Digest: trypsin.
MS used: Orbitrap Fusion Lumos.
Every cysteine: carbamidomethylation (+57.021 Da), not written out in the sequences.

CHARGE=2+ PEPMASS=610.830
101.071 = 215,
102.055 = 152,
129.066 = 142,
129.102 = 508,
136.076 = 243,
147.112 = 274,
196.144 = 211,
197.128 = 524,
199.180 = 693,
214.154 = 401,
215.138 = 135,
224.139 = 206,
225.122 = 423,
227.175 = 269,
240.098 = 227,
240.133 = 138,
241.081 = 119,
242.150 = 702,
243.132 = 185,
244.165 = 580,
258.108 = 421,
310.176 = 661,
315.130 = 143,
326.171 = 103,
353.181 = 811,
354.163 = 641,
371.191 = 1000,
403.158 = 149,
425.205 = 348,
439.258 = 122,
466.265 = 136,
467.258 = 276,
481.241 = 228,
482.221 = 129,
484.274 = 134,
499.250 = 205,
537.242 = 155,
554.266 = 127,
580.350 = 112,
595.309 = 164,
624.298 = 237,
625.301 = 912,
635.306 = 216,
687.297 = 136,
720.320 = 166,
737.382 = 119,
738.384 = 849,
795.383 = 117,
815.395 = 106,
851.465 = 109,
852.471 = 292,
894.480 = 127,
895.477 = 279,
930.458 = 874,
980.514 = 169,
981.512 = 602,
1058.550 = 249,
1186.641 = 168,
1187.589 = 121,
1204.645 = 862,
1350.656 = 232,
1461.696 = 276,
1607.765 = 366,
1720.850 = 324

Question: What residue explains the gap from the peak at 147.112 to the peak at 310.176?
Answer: Gap: 163.064 | Match: tyrosine (Y) | Residue mass: 163.063

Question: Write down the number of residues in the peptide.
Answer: It contains 10 residues.

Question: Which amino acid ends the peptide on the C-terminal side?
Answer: K, lysine.

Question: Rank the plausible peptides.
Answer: {"QLELLAQDYK": "secure, 99%"}

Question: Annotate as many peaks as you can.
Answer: a1 at 101.071, Imm-E at 102.055, y1-H2O at 129.102, Imm-Y at 136.076, y1 at 147.112, a2 at 214.154, b2-H2O at 224.139, b2-NH3 at 225.122, b2 at 242.150, y2 at 310.176, internal AQD at 315.130, b3-H2O at 353.181, b3-NH3 at 354.163, b3 at 371.191, y3 at 425.205, b4-H2O at 466.265, b4 at 484.274, y5 at 624.298, y6 at 737.382

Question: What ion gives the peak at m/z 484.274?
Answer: Assignment for m/z 484.274: b4, i.e. the first 4 residues (QLEL), charge 1+.

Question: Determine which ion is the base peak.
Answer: The ion at m/z 371.191 is b3, corresponding to the first 3 residues (QLE), charge 1+.

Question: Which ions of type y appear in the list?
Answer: y1, y2, y3, y5 and y6.

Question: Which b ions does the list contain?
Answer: b2, b3 and b4.